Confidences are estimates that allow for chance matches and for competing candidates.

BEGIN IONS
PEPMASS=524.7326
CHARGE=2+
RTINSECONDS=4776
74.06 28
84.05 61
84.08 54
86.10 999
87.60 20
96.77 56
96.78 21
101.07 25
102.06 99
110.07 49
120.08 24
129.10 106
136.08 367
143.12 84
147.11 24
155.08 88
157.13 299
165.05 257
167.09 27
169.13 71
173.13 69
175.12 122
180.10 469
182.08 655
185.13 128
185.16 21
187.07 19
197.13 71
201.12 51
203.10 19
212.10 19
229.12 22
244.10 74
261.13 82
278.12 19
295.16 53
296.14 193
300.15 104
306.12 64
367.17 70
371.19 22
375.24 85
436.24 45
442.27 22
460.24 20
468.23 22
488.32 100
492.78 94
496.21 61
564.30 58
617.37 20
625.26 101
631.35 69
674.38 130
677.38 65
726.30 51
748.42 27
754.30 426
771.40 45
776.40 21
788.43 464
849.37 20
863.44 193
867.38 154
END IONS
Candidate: TH(cam)AEEELY
Probability correct: 60%
Close rivals: (cam)-THAEEELY 15%; something unlisted 25%
Measured neutral mass: 1047.451 Da
Peak labels (first sequence): 182.08 (y1) | 295.16 (y2) | 296.14 (b2) | 367.17 (b3) | 496.21 (b4) | 625.26 (b5) | 754.30 (b6) | 867.38 (b7) | 278.12 (b2-H2O) | 849.37 (b7-H2O) | 74.06 (a1) | 726.30 (a6) | 84.05 (imm(E-H2O)) | 86.10 (imm(L/I)) | 102.06 (imm(E)) | 110.07 (imm(H)) | 136.08 (imm(Y))

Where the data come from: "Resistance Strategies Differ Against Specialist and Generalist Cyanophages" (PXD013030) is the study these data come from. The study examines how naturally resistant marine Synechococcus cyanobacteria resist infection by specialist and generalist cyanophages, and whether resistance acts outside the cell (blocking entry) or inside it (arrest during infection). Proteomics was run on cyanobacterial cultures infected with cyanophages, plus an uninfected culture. Recorded for this sample: organism: Synechococcus; treatment: cyanophage infection. Digestion of the proteins employed trypsin. Acquisition details: instrument Q Exactive, fragmentation HCD.